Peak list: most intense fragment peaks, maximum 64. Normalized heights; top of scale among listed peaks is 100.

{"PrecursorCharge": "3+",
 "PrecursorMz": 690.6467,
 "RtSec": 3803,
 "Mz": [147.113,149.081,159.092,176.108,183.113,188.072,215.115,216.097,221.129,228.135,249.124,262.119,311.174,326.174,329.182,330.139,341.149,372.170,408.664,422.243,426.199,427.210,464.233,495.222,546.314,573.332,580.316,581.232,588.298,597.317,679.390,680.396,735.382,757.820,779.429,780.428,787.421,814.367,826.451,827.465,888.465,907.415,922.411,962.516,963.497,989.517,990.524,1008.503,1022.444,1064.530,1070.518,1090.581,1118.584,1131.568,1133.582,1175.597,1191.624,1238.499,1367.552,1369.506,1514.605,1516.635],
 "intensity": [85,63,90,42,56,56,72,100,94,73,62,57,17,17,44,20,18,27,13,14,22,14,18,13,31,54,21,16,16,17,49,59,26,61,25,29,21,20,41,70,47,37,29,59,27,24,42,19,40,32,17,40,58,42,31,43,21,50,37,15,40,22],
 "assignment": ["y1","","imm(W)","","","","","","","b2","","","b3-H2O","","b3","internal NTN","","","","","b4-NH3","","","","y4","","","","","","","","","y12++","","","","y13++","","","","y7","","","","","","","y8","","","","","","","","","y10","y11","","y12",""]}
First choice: INTNIFETDDMDDRGWK (very high, 99%)
Chemical formula: C88H132N24O32S
Theoretical neutral mass: 2068.9160 Da
Explained intensity: 28%
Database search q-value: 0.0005
Observed mass: 2068.918 Da
Order taken from the database: I1-N2, T8-D9, M11-D13, R14-W16

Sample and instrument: The sample under study is from Plasmodium falciparum 3D7. Experimental condition: strain: 3D7. Protein cleavage by trypsin. The instrument in this experiment was Q Exactive HF-X; ions were fragmented by HCD.